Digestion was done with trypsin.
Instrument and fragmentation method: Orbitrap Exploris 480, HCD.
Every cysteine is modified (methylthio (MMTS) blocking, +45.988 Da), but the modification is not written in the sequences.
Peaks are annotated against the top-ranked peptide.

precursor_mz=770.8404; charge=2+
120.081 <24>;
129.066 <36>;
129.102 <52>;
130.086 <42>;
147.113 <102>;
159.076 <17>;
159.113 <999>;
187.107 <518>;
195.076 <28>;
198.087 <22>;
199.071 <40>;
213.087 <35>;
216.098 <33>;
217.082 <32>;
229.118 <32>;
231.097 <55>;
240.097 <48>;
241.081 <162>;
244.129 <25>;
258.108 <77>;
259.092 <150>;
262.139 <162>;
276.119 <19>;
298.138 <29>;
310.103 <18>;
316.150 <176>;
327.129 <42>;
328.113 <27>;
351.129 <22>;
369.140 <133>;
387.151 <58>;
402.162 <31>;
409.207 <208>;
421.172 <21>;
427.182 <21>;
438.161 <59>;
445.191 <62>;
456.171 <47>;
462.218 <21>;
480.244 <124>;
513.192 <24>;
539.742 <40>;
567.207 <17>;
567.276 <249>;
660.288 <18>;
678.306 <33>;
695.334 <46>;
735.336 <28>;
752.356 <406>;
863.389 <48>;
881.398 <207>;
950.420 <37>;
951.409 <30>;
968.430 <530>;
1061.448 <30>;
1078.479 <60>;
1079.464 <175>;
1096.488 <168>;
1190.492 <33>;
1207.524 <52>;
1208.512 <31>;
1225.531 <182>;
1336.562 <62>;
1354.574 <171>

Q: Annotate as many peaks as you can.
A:
| m/z | ion |
|---|---|
| 147.113 | y1 |
| 262.139 | y2 |
| 409.207 | y3 |
| 480.244 | y4 |
| 567.276 | y5 |
| 695.334 | y6 |
| 752.356 | y7 |
| 881.398 | y8 |
| 968.430 | y9 |
| 1096.488 | y10 |
| 1225.531 | y11 |
| 1354.574 | y12 |
| 187.107 | b2 |
| 316.150 | b3 |
| 445.191 | b4 |
| 660.288 | b6 |
| 129.102 | y1-H2O |
| 130.086 | y1-NH3 |
| 244.129 | y2-H2O |
| 678.306 | y6-NH3 |
| 735.336 | y7-NH3 |
| 863.389 | y8-H2O |
| 950.420 | y9-H2O |
| 951.409 | y9-NH3 |
| 1078.479 | y10-H2O |
| 1079.464 | y10-NH3 |
| 539.742 | y10-H2O++ |
| 1207.524 | y11-H2O |
| 1208.512 | y11-NH3 |
| 1336.562 | y12-H2O |
| 298.138 | b3-H2O |
| 427.182 | b4-H2O |
| 159.113 | a2 |
| 159.076 | SA internal |
| 198.087 | QS-H2O internal |
| 199.071 | SE-H2O internal |
| 216.098 | QS internal |
| 217.082 | SE internal |
| 229.118 | VE internal |
| 231.097 | EE-CO internal |
| 240.097 | EQ-H2O internal |
| 241.081 | EE-H2O internal |
| 258.108 | EQ internal |
| 259.092 | EE internal |
| 369.140 | EEQ-H2O internal |
| 387.151 | EEQ internal |
| 402.162 | QSEG internal |
| 421.172 | SAFD internal |
| 120.081 | immonium F |

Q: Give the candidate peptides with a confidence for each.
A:
- SVEEQSEGQSAFDK	99%

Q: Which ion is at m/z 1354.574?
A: mz=1354.574; ion=y12; description=the last 12 residues (EEQSEGQSAFDK), charge 1+

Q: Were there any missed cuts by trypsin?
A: Missed cleavages: none.

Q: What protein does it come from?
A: carbonic anhydrase (AXG93_2018s1610, A0A176WDK8), residues 41 to 54; it is shared, with other genes numbering 1.

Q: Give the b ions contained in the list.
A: b2, b3, b4 and b6.